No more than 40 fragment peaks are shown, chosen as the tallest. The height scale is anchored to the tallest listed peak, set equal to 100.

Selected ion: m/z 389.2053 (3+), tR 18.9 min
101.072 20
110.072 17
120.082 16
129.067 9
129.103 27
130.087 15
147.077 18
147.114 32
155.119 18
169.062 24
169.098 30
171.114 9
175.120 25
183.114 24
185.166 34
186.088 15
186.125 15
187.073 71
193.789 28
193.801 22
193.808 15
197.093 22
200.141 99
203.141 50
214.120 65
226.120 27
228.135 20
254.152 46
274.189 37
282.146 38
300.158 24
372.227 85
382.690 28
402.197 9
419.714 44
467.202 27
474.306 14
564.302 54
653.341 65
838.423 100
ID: VN[Deamidated]IGQGSHPQK (45%); alternatively VNIGQGSHPQK as its M+1 isotope (25%); alternatively VNIGQ[Deamidated]GSHPQK (20%)
Taxon: Homo sapiens
Neutral mass: 1164.594 Da
Fragment matches (first sequence):
mz,ion
838.423,y8
372.227,y3
653.341,y6
419.714,y8^2
147.114,y1
382.690,y7-17^2
129.103,y1-18
197.093,b2-18
101.072,imm Q
110.072,imm H
130.087,y1-17

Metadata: Sample source (organism): Homo sapiens. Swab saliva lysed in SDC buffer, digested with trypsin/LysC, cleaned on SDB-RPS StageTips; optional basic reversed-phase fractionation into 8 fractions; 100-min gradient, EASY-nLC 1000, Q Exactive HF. Experimental condition: material: saliva; clinical group: healthy; fraction: 6. Digestion enzyme: trypsin. Frag. method: HCD.